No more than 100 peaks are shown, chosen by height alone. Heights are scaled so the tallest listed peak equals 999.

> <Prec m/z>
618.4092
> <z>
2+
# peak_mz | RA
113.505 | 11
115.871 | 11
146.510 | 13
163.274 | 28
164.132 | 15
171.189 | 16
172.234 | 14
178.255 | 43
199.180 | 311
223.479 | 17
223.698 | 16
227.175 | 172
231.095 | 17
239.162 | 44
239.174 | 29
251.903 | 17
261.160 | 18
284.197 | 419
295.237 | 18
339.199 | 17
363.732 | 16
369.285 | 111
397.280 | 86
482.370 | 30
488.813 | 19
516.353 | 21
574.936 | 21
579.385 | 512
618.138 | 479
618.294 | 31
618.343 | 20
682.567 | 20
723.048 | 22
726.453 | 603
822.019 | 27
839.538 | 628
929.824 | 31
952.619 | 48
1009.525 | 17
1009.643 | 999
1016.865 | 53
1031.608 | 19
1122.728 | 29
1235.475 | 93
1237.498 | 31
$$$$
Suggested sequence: LLGLLFPLLAR[+10.0083] - very high, 99%
Chemical formula: C55[13C]6H104N10[15N]4O12
Calculated monoisotopic mass: 1234.8041 Da
Matched intensity: 76%
Bond coverage: 6 of 10
Protein match: Importin-4 (IPO4, Q8TEX9)
Species: Homo sapiens
Observed mass: 1234.804 Da
Residues the ladder does not order: P7-R11
What each peak is:
* 579.39 = y5
* 726.45 = y6 +F
* 363.73 = y6++
* 839.54 = y7 +L
* 952.62 = y8 +L
* 1009.64 = y9 +G
* 1122.73 = y10 +L
* 227.18 = b2 +LL
* 284.20 = b3 +G
* 397.28 = b4 +L
* 199.18 = a2
* 369.29 = a4
* 261.16 = int(LF)

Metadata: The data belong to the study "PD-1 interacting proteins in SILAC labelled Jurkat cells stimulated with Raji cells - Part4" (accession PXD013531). Source species: Homo sapiens. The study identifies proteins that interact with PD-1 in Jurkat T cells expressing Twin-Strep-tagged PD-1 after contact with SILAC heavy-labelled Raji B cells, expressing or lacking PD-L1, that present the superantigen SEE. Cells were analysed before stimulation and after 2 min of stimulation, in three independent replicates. Jurkat-PD-1-OST cells mixed with SILAC heavy (Lys8/Arg10) Raji cells plus SEE, lysed in n-dodecyl-β-maltoside, Strep-Tactin affinity purification, trypsin digestion; Orbitrap Fusion Lumos HCD data-dependent acquisition. Conditions of this sample: strain: Jurkat T cells with heavy-labelled Raji B cells; material: PD-1-OST affinity-purified complexes from cell lysate; extract: Strep-Tactin affinity purification. Proteolysis was carried out with trypsin. Mass spectrometer used: Orbitrap Fusion Lumos. The software merged each recognised isotope cluster into one peak at charge 1.